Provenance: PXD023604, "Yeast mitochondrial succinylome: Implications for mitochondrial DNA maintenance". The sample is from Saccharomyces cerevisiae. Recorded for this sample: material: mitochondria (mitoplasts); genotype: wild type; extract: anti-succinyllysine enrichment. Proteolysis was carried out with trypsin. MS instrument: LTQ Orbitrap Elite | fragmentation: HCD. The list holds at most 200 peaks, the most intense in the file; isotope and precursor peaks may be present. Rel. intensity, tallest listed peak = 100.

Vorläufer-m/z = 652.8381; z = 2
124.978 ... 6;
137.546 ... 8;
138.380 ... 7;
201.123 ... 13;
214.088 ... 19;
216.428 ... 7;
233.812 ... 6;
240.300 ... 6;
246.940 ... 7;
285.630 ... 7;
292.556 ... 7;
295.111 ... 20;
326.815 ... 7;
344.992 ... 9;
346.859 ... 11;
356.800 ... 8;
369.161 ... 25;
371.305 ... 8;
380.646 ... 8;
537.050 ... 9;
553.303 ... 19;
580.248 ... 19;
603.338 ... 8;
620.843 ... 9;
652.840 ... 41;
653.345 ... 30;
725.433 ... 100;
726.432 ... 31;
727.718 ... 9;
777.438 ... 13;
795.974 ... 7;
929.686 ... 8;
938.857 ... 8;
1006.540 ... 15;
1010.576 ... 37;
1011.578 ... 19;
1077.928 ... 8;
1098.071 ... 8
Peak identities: {"725.43": "y7", "1010.58": "y9", "295.11": "b2", "580.25": "b4", "652.84": "parent++", "653.35": "parent++ 13C", "726.43": "y7 13C", "1011.58": "y9 13C"}
Top hit: FM(+15.99)GK(+100.02)PGVLSPR
Confidence: tentative, 60%